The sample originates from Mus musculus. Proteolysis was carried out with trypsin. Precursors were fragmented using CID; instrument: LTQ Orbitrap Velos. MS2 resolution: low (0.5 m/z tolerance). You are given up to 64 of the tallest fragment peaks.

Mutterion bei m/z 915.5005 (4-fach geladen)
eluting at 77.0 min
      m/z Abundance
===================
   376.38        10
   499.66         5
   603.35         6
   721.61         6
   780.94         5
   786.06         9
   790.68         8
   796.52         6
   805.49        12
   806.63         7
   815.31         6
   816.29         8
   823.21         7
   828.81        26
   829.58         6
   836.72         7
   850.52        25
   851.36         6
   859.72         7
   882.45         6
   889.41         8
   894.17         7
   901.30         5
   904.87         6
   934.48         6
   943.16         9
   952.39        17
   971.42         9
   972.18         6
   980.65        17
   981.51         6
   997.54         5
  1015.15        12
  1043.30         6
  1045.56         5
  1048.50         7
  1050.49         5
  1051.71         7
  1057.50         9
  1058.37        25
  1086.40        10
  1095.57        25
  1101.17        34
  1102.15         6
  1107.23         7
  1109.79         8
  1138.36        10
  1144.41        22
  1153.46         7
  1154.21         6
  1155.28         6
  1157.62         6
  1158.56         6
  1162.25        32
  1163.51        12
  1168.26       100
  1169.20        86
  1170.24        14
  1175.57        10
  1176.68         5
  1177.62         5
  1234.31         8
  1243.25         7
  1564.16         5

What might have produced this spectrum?
(+229.16)-EQGSLATVAAQREEELSALRDQLESTQIK(+229.16)
Chance of being right: 0.99

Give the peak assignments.
  376.38 y1+
  786.06 b13++
  805.49 y5+
  806.63 y5+ isotope
  815.31 b6+
  828.81 b21+++ or y19-H2O+++
  850.52 b14++
  934.48 y6+
  952.39 b24+++
  971.42 b16++ or y15-H2O++
  980.65 y15++
  997.54 b8-H2O+
  1015.15 b17++ or b26+++
  1050.49 b18++
  1057.50 b27+++
  1058.37 y27+++ or a9+
  1086.40 b9+
  1101.17 y28+++
  1107.23 b19++
  1109.79 y17++
  1158.56 y8-NH3+
  1175.57 y8+
  1176.68 y8+ isotope

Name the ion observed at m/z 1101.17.
m/z 1101.17 is labelled y28+++, which refers to the last 28 residues (QGSLATVAAQREEELSALRDQLESTQIK), charge 3+.

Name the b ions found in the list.
b6, b9, b13, b14, b18, b19, b24 and b27.

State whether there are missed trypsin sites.
It contains 2, located after R12 and R20.

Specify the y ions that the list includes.
y1, y5, y6, y8, y15, y17 and y28.